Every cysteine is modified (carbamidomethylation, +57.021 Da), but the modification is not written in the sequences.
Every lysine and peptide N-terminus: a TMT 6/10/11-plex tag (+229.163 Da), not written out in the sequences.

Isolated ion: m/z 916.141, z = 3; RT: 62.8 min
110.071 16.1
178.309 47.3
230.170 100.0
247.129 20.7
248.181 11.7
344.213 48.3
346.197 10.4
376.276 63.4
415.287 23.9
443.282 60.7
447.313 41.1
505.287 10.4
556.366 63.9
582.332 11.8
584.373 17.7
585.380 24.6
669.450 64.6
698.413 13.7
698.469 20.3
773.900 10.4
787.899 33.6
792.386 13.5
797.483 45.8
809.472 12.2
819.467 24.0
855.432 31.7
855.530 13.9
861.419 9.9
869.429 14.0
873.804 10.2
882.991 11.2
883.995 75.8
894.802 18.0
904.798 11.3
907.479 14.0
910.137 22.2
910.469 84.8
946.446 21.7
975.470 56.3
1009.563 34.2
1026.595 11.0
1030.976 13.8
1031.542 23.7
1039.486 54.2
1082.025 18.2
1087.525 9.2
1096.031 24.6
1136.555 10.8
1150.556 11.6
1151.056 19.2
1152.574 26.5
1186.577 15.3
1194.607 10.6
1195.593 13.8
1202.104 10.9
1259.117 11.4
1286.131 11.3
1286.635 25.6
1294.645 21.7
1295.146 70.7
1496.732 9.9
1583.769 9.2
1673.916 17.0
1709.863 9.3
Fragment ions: 376.276 [y1] | 447.313 [y2] | 584.373 [y3] | 698.413 [y4] | 797.483 [y5] | 1031.542 [y7] | 1194.607 [y8] | 1496.732 [y11] | 1583.769 [y12] | 792.386 [y12(2+)] | 946.446 [y15(2+)] | 1039.486 [y16(2+)] | 1096.031 [y17(2+)] | 1152.574 [y18(2+)] | 1202.104 [y19(2+)] | 344.213 [b1] | 443.282 [b2] | 556.366 [b3] | 669.450 [b4] | 855.530 [b5] | 1026.595 [b7] | 582.332 [b8(2+)] | 975.470 [b15(2+)] | 1082.025 [b17(2+)] | 1150.556 [b18(2+)] | 1030.976 [y16-NH3(2+)] | 1087.525 [y17-NH3(2+)] | 1009.563 [b7-NH3] | 415.287 [a2] | 910.137 [prec-H2O(3+)] | 910.469 [prec-NH3(3+)] | 110.071 [Imm-H] | 230.170 [cleaved tag] | 1151.056 [b18(2+) 13C]
Top candidate: NVIIWGNHSSSQYPDVNHAK with a sodium ion in place of a proton (+21.982 Da) (unlocalised) - 90%

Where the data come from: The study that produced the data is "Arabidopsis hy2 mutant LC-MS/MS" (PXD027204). Sample source (organism): Arabidopsis thaliana. The proteins had been digested by trypsin. Recorded with HCD fragmentation (instrument: Orbitrap Fusion Lumos).